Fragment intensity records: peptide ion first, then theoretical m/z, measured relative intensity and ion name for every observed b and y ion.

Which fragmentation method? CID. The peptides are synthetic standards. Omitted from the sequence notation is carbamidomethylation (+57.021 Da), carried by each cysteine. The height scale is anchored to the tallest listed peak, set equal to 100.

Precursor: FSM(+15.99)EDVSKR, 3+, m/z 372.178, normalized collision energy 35
175.119 2 y1
195.627 1 y3^2
235.108 9 b2
245.161 20 y4^2
303.214 7 y2
390.246 7 y3
440.713 58 y7^2
484.229 100 y8^2
489.314 25 y4
604.341 1 y5
626.213 5 b5
733.384 1 y6

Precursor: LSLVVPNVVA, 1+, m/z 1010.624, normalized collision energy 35
413.276 1 b4
499.287 100 y5
512.344 9 b5
598.356 13 y6
609.397 2 b6
697.424 4 y7
723.440 14 b7
810.508 6 y8
822.508 86 b8
897.540 7 y9
921.577 57 b9

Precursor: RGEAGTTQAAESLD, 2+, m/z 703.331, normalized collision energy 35
247.129 10 y2
334.161 17 y3
343.172 7 b3
401.196 7 b8^2
414.210 7 b4
436.715 3 b9^2
463.203 24 y4
471.231 7 b5
472.233 21 b10^2
534.241 17 y5
536.755 41 b11^2
572.279 90 b6
580.271 100 b12^2
605.278 31 y6
636.813 93 b13^2
673.326 21 b7
733.336 7 y7
801.385 28 b8
834.384 7 y8
872.422 34 b9
943.459 59 b10
992.453 3 y10
1063.490 3 y11
1072.502 97 b11
1159.534 31 b12

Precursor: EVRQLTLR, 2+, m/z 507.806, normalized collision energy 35
175.119 8 y1
288.203 3 y2
385.219 6 b3
389.251 6 y3
393.751 4 y6^2
420.751 3 b7^2
443.285 100 y7^2
502.335 5 y4
626.362 2 b5
630.393 7 y5
727.410 3 b6
840.494 7 b7

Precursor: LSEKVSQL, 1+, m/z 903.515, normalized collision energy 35
330.166 3 b3
347.193 1 y3
458.261 27 b4
557.329 98 b5
574.356 18 y5
644.361 37 b6
703.398 16 y6
772.420 100 b7
790.430 10 y7

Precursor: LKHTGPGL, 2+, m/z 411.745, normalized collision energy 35
132.102 3 y1
189.123 5 y2
242.186 47 b2
286.176 42 y3
317.687 8 b6^2
343.198 66 y4
346.198 42 b7^2
355.203 95 y7^2
379.245 24 b3
444.245 37 y5
480.293 39 b4
537.314 13 b5
581.304 100 y6
634.367 3 b6
691.389 13 b7
709.399 47 y7

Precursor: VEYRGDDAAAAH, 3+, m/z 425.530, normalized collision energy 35
156.077 2 y1
229.118 11 b2
298.151 3 y3
360.669 2 b6^2
369.188 7 y4
418.183 2 b7^2
440.225 7 y5
442.204 2 y9^2
453.701 3 b8^2
523.736 100 y10^2
524.738 11 b10^2
555.252 1 y6
588.257 31 y11^2

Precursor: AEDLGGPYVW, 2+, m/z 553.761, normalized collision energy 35
201.087 8 b2
205.097 95 y1
304.166 16 y2
316.114 16 b3
429.198 43 b4
467.229 8 y3
486.219 44 b5
543.241 18 b6
564.282 18 y4
621.303 42 y5
640.294 5 b7
678.325 40 y6
791.409 10 y7
803.357 16 b8
902.425 100 b9
906.436 2 y8

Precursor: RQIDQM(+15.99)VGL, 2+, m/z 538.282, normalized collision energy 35
189.123 26 y2
285.167 3 b2
288.192 20 y3
394.690 37 b6^2
398.251 23 b3
435.227 26 y4
444.224 72 b7^2
472.735 100 b8^2
513.278 11 b4
563.286 6 y5
641.337 16 b5
678.313 13 y6
788.372 63 b6
791.397 3 y7
887.440 73 b7
944.462 12 b8

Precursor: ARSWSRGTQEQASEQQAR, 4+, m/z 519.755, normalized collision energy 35
175.119 5 y1
246.156 18 y2
251.132 3 b4^2
316.162 5 y5^2
359.678 25 y6^2
372.699 2 b6^2
374.215 34 y3
387.192 9 b10^3
395.196 14 y7^2
429.878 56 b11^3
451.733 4 b8^2
453.557 89 b12^3
459.225 3 y8^2
482.568 47 b13^3
501.257 4 b4
502.273 81 y4
515.763 2 b9^2
525.582 4 b14^3
568.268 25 b15^3
580.284 36 b10^2
610.954 34 b16^3
631.316 34 y5
634.633 15 b17^3
644.313 86 b11^2
679.832 100 b12^2
718.348 44 y6
723.348 23 b13^2
787.869 21 b14^2
789.385 25 y7
851.898 3 b15^2